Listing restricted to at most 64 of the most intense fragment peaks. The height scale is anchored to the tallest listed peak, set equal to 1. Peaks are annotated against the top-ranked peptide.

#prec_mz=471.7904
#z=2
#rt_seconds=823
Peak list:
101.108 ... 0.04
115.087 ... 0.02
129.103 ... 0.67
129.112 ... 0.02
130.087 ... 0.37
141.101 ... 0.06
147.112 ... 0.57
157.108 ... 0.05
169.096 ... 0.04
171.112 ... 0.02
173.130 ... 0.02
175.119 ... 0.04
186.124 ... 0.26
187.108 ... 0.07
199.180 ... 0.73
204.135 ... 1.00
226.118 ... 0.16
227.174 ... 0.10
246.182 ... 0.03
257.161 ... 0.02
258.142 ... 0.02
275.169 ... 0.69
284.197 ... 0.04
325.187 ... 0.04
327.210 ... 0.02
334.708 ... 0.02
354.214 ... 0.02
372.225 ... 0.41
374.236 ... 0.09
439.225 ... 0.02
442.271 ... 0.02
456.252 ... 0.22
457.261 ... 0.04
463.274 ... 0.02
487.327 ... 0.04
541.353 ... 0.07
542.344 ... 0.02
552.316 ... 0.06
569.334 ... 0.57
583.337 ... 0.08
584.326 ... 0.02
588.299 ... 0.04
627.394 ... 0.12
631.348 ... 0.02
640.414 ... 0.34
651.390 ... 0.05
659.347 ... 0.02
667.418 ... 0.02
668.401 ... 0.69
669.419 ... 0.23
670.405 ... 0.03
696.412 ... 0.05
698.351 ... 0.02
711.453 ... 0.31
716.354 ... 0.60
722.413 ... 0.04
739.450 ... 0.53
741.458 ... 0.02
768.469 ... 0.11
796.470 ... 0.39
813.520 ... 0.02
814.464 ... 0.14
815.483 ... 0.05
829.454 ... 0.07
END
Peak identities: 204.14 y2 | 668.40 b6 | 275.17 y3 | 129.10 y1-H2O | 569.33 b5 | 147.11 y1 | 739.45 b7 | 796.47 b8 | 130.09 y1-NH3 | 640.41 a6 | 186.12 y2-H2O | 456.25 b4 | 768.47 y8-H2O | 374.24 y4 | 187.11 y2-NH3 | 552.32 b5-NH3 | 651.39 b6-NH3 | 487.33 y5 | 722.41 b7-NH3 | 101.11 immonium K | 327.21 b3 | 334.71 b6 2+ | 439.23 b4-NH3 | 257.16 y3-H2O | 258.14 y3-NH3 | 463.27 parent-NH3 2+ | 171.11 int AV | 129.11 a1
Proposed peptide: RAVELVAGK
ID confidence: 0.99
Other possibilities: none
Modified residues: none
Formula: C41H75N13O12
Share of listed intensity explained: 65%
Backbone bonds with an ion: 6 of 8
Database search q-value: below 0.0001
Neutral mass: 941.566 Da
Likely also present: LIGATDPQK, 2+, precursor 471.77. Ions: 227.17 b2 | 284.20 b3 | 372.23 y3 | 588.30 y5 | 716.35 y7

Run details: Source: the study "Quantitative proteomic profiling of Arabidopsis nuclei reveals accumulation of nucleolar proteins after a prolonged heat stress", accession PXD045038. The sample under study is from Arabidopsis thaliana. Conditions of this sample: strain: Col-0; material: seedling nuclei; time: 15-day-old seedlings; medium: MS medium with 1% sucrose; extract: nuclear protein extract. Peptides were generated by digestion with trypsin. These spectra were measured on Q Exactive Plus.